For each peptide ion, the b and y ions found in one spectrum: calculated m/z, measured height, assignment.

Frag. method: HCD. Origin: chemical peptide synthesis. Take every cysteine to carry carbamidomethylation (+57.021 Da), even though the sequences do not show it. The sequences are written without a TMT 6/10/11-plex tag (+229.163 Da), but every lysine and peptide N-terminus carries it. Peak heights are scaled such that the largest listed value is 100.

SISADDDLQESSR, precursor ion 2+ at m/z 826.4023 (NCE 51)
• [175.119,57%] = y1
• [262.151,14%] = y2
• [317.202,100%] = b1
• [349.183,26%] = y3
• [430.286,30%] = b2
• [478.226,5%] = y4
• [517.318,32%] = b3
• [588.355,11%] = b4
• [606.284,3%] = y5
• [703.382,17%] = b5
• [719.368,17%] = y6
• [818.409,13%] = b6
• [834.395,4%] = y7
• [933.436,25%] = b7
• [949.422,2%] = y8

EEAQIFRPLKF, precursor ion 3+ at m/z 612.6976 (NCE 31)
• [166.086,2%] = y1
• [359.213,11%] = b1
• [367.244,10%] = y4^2
• [445.295,4%] = y5^2
• [488.255,18%] = b2
• [518.829,4%] = y6^2
• [523.344,15%] = y2
• [552.306,61%] = b7^2
• [559.292,13%] = b3
• [575.371,5%] = y7^2
• [636.428,5%] = y3
• [639.400,4%] = y8^2
• [674.919,36%] = y9^2
• [687.351,47%] = b4
• [733.481,100%] = y4
• [739.440,30%] = y10^2
• [800.435,38%] = b5
• [947.504,7%] = b6

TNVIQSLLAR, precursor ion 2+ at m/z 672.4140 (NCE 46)
• [175.119,79%] = y1
• [246.156,12%] = y2
• [331.218,21%] = b1
• [445.261,61%] = b2
• [472.324,8%] = y4
• [544.329,100%] = b3
• [559.356,10%] = y5
• [657.413,52%] = b4
• [687.415,9%] = y6
• [785.472,27%] = b5
• [800.499,10%] = y7
• [872.504,19%] = b6
• [899.567,5%] = y8
• [985.588,3%] = b7
• [1013.610,6%] = y9

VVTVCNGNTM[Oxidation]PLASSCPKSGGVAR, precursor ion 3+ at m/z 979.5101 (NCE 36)
• [175.119,100%] = y1
• [329.239,68%] = b1
• [428.307,48%] = b2
• [459.267,13%] = y5
• [500.809,26%] = y8^2
• [529.355,42%] = b3
• [546.299,10%] = y6
• [580.824,10%] = y9^2
• [628.423,58%] = b4
• [667.856,23%] = y11^2
• [703.375,19%] = y12^2
• [788.454,35%] = b5
• [808.443,84%] = y14^2
• [902.497,32%] = b6
• [959.518,23%] = b7
• [989.506,19%] = y17^2
• [1000.610,29%] = y8
• [1073.561,32%] = b8
• [1160.641,26%] = y9
• [1174.609,29%] = b9
• [1247.673,29%] = y10
• [1304.646,19%] = y23^2
• [1321.644,13%] = b10
• [1334.705,48%] = y11
• [1381.706,13%] = b23^2
• [1405.742,32%] = y12
• [1615.879,48%] = y14

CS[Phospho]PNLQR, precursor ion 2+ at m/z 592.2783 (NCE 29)
• [175.119,15%] = y1
• [303.178,7%] = y2
• [390.201,6%] = b1
• [416.262,5%] = y3
• [530.305,1%] = y4
• [557.199,25%] = b2
• [627.357,100%] = y5
• [768.295,5%] = b4
• [881.379,5%] = b5
• [1009.438,7%] = b6

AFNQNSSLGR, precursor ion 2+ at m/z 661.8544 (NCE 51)
• [175.119,100%] = y1
• [232.140,13%] = y2
• [301.207,93%] = b1
• [345.224,8%] = y3
• [432.257,8%] = y4
• [448.276,55%] = b2
• [519.289,8%] = y5
• [562.319,45%] = b3
• [633.331,3%] = y6
• [690.377,17%] = b4
• [761.390,4%] = y7
• [804.420,7%] = b5

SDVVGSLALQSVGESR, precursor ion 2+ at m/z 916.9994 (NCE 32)
• [175.119,16%] = y1
• [262.151,42%] = y2
• [317.202,15%] = b1
• [391.194,2%] = y3
• [432.229,100%] = b2
• [448.215,12%] = y4
• [531.298,49%] = b3
• [547.283,5%] = y5
• [630.366,42%] = b4
• [634.315,13%] = y6
• [687.387,14%] = b5
• [762.374,11%] = y7
• [774.419,18%] = b6
• [875.458,14%] = y8
• [887.504,20%] = b7
• [946.495,18%] = y9
• [958.541,32%] = b8
• [1059.579,10%] = y10
• [1071.625,18%] = b9
• [1146.611,10%] = y11
• [1199.683,12%] = b10
• [1203.633,44%] = y12
• [1286.715,5%] = b11
• [1302.701,27%] = y13
• [1385.784,3%] = b12
• [1401.770,32%] = y14
• [1442.805,2%] = b13
• [1516.797,8%] = y15
• [1571.848,7%] = b14
• [1658.880,4%] = b15

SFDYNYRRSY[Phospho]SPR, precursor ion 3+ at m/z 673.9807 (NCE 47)
• [175.119,59%] = y1
• [272.172,33%] = y2
• [317.202,24%] = b1
• [359.204,10%] = y3
• [423.187,3%] = y6^2
• [464.271,18%] = b2
• [579.298,100%] = b3
• [588.288,2%] = b7^2
• [602.233,8%] = y4
• [689.265,19%] = y5
• [721.322,3%] = y10^2
• [742.361,13%] = b4
• [856.404,15%] = b5
• [1019.467,4%] = b6

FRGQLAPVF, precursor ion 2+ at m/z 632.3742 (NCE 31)
• [166.086,7%] = y1
• [265.155,7%] = y2
• [359.714,5%] = b4^2
• [362.207,33%] = y3
• [416.256,10%] = b5^2
• [433.245,4%] = y4
• [451.774,62%] = b6^2
• [500.301,89%] = b7^2
• [533.340,3%] = b2
• [549.835,100%] = b8^2
• [590.361,2%] = b3
• [718.420,5%] = b4
• [831.504,14%] = b5
• [887.510,2%] = y8
• [902.541,92%] = b6
• [1098.662,9%] = b8

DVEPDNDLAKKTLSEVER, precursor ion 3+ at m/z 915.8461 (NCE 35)
• [175.119,84%] = y1
• [304.162,7%] = y2
• [345.197,100%] = b1
• [403.230,20%] = y3
• [444.266,34%] = b2
• [532.273,7%] = y4
• [573.308,73%] = b3
• [595.851,5%] = y8^2
• [619.305,16%] = y5
• [732.389,11%] = y6
• [774.480,9%] = y9^2
• [785.388,39%] = b5
• [809.998,14%] = y10^2
• [833.436,16%] = y7
• [866.540,70%] = y11^2
• [899.431,7%] = b6
• [957.051,5%] = b11^2
• [981.075,43%] = y13^2
• [1014.458,32%] = b7
• [1087.115,39%] = y15^2
• [1151.636,5%] = y16^2
• [1172.154,7%] = b15^2
• [1190.694,9%] = y8
• [1201.171,16%] = y17^2
• [1286.210,27%] = b17^2